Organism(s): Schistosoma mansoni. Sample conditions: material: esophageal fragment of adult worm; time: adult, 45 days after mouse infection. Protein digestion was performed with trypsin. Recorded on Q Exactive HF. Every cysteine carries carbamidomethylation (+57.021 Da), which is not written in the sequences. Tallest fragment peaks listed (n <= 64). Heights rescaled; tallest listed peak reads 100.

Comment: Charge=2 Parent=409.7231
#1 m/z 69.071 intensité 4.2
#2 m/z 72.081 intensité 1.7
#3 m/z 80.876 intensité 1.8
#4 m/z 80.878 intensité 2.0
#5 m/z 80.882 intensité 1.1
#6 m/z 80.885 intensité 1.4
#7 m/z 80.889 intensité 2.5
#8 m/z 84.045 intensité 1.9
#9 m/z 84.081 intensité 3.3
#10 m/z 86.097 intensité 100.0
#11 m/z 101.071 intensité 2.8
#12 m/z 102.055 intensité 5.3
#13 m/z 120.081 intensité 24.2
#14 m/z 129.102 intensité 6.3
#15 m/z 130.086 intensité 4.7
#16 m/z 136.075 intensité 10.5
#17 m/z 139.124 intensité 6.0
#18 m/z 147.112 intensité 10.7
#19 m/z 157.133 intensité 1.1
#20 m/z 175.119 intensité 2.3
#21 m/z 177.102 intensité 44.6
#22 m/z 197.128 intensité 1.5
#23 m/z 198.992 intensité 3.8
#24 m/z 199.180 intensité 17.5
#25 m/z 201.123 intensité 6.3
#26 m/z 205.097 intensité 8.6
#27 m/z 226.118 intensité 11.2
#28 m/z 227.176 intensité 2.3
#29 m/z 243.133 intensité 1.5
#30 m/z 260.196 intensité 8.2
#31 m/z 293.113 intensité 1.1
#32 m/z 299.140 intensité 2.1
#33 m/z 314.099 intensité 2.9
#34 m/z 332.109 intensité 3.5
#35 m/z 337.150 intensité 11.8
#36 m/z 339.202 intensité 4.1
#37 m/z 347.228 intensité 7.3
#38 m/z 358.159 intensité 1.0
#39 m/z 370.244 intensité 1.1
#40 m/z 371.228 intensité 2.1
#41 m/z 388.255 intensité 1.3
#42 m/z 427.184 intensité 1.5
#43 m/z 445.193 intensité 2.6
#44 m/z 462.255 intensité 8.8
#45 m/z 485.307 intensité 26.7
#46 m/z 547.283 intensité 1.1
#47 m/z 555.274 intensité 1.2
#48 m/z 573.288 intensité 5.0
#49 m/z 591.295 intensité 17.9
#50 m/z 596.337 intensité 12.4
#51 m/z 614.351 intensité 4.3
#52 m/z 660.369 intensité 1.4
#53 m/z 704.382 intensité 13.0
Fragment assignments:
  147.112 y1 +K
  260.196 y2 +I
  388.255 y3 +Q
  485.307 y4 +P
  614.351 y5 +E
  205.097 b2 +GF
  129.102 y1-H2O
  130.086 y1-NH3
  370.244 y3-H2O
  371.228 y3-NH3
  596.337 y5-H2O
  177.102 a2
  226.118 int PQ
  339.202 int PQI
  84.045 imm(E-H2O)
  84.081 imm(K-NH3)
  86.097 imm(L/I)
  101.071 imm(Q)
  102.055 imm(E)
  120.081 imm(F)
Leading candidate: GFEPQIK [99%]
Modifications: none; Theoretical neutral mass: 817.4334 Da; Precursor mass error: -2.1 ppm; Share of listed intensity explained: 65%; Backbone bonds with an ion: 5 of 6; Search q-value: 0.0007; Protein: RNA helicase (G4LXB6); Location: 177-183; Precursor neutral mass: 817.432 Da; Order not shown by the fragments: G1-F2